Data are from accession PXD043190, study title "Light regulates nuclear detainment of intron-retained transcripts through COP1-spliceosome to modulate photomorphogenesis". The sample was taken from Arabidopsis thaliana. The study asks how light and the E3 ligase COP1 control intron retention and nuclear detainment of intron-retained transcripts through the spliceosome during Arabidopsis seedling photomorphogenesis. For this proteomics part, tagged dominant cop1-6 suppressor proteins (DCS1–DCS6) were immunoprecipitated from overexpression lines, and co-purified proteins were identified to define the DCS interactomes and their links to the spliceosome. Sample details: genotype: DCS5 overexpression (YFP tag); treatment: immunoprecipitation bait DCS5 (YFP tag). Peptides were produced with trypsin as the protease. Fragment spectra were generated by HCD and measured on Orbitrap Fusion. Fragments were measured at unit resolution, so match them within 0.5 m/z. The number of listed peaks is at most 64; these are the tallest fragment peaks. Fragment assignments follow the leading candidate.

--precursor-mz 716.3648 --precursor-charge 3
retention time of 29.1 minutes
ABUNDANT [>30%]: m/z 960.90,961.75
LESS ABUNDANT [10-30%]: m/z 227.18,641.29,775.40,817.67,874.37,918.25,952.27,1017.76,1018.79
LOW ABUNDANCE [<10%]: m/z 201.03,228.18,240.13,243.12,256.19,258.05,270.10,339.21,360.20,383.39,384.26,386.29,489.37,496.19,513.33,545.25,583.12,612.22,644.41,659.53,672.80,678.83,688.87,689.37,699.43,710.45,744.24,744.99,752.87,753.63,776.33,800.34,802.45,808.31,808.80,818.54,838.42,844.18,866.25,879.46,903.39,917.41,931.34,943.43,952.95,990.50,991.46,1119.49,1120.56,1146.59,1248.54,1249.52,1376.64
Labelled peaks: b2+ at 227.18; y3+ at 360.20; y4+ at 489.37; y17+++ at 641.29; y18+++ or b12-NH3++ at 678.83; y12++ at 688.87; y13-H2O++ or y13-NH3++ at 744.24; y13++ at 752.87; y7+ at 775.40; y7+ 13C at 776.33; y14++ at 817.67; y15++ at 874.37; y8+ at 903.39; y16++ at 917.41; y17-H2O++ or y17-NH3++ at 952.27; y17++ at 960.90; y9+ at 990.50; y18++ at 1017.76; y10+ at 1119.49; y10+ 13C at 1120.56; y11+ at 1248.54; y11+ 13C at 1249.52; y12+ at 1376.64
Matches:
#1 ILSSIEQKEESKGNDENVK	0.99
Modified residues: none
Elemental formula: C89H151N25O36
Calculated mass: 2146.0754 Da
Bond coverage: 14 of 18
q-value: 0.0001